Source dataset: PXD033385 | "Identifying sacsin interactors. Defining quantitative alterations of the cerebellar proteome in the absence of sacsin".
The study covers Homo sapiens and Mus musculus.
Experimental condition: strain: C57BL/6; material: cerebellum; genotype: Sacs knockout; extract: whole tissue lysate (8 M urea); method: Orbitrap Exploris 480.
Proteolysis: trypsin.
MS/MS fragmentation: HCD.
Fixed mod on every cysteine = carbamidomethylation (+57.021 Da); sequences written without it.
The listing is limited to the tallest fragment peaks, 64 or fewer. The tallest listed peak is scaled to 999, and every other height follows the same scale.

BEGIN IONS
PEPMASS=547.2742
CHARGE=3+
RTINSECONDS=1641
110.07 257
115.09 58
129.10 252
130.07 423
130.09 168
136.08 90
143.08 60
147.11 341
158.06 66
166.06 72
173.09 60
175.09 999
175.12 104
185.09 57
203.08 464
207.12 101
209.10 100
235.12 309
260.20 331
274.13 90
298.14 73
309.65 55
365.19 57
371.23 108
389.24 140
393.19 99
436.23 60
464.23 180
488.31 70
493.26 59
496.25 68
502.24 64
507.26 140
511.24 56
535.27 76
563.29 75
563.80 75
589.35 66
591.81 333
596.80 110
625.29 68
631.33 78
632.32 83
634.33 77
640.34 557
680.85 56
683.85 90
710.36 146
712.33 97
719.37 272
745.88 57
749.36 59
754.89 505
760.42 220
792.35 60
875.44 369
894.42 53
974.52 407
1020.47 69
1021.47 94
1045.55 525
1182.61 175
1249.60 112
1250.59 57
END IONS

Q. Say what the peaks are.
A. y1 +K 147.11, y2 +L 260.20, y3 +E 389.24, y4 +V 488.31, y5 +T 589.35, y7 +GN 760.42, y8 +D 875.44, y9 +V 974.52, y10 +A 1045.55, y11 +H 1182.61, y11++ 591.81, y12++ +P 640.34, y13++ +S 683.85, y14++ +A 719.37, y15++ +A 754.89, b2 +MA 203.08, b6++ 298.14, y1-H2O 129.10, y1-NH3 130.09, y3-H2O 371.23, y12-H2O++ 631.33, y14-H2O++ 710.36, y15-H2O++ 745.88, a2 175.09, internal AA-CO 115.09, internal AA 143.08, internal SP 185.09, internal PH-CO 207.12, internal HA 209.10, internal PH 235.12, internal ASPH 393.19, H immonium 110.07

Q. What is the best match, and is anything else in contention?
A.
1. MAASPHAVDGNTVELK, 0.99

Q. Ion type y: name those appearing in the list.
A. y1, y2, y3, y4, y5, y7, y8, y9, y10, y11, y12, y13, y14 and y15.

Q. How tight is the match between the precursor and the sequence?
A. The theoretical m/z is 547.2751, which gives an error of -1.7 ppm.

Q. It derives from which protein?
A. Heterogeneous nuclear ribonucleoprotein A0 (HNRNPA0, Q13151, Homo sapiens), residues 65 to 80; the same sequence is also encoded elsewhere (other genes: 1).